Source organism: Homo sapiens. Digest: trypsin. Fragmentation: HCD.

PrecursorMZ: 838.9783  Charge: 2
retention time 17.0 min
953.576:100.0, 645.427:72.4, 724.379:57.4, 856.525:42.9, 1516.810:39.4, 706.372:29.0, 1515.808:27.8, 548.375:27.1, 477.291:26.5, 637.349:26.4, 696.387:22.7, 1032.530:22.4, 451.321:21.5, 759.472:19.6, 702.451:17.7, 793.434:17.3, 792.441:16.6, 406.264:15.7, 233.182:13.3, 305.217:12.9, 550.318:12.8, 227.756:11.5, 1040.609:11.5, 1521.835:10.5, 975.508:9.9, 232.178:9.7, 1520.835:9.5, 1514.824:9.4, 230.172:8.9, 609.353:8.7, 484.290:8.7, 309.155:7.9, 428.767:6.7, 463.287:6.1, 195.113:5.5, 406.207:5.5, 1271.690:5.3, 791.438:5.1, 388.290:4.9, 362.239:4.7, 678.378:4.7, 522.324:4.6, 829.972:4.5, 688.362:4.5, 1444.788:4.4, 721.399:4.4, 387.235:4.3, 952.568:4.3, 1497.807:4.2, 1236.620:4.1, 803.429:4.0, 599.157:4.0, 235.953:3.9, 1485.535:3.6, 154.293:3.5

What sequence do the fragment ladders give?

Taking the precursor at m/z 838.9783 with its charge of 2+, we get a neutral mass of 1675.942 Da.

y ions read from the C-terminal end; the starting point is water plus a proton (19.018):
y1 451.321: +432.303 = K(+304.21)
y2 548.375: +97.054 = P
y3 645.427: +97.052 = P
y4 702.451: +57.024 = G
y5 759.472: +57.021 = G
y6 856.525: +97.053 = P
y7 953.576: +97.051 = P
y8 1040.609: +87.033 = S
y(n) 1271.690: +231.081 = a gap (could be A + C(+57.02), in either order)
From the last y ion up to MH+: 405.26 = T with the terminal +304.21

b series (read from the N-terminus; start 1.007, a proton):
b1 406.264: +405.257 = T with the terminal +304.21
b2 463.287: +57.023 = G
b3 550.318: +87.031 = S
b4 637.349: +87.031 = S
b5 724.379: +87.030 = S
b(n) 975.508: +251.129 = an open gap
b(n) 1032.530: +57.022 = G
(MH+ - H2O) less the final b ion: 626.41 = an open gap

The sequence assigned to this spectrum is [TMTpro]-TGSSSPPGGPPK[TMTpro], and its computed mass is 1675.939 Da.

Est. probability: 99%
Annotation: 953.58 y7+, 645.43 y3+, 724.38 b5+, 856.53 y6+, 706.37 b5-H2O+, 548.38 y2+, 477.29 y7++, 637.35 b4+, 696.39 a5+, 1032.53 b9+, 451.32 y1+, 759.47 y5+, 702.45 y4+, 406.26 b1+, 305.22 whole tag, 550.32 b3+, 1040.61 y8+, 975.51 b8+, 609.35 a4+, 309.16 PPGG internal, 428.77 y6++, 463.29 b2+, 195.11 PP internal, 406.21 PPGGP internal, 1271.69 y11+, 522.32 a3+, 829.97 precursor-H2O++, 803.43 b6-H2O+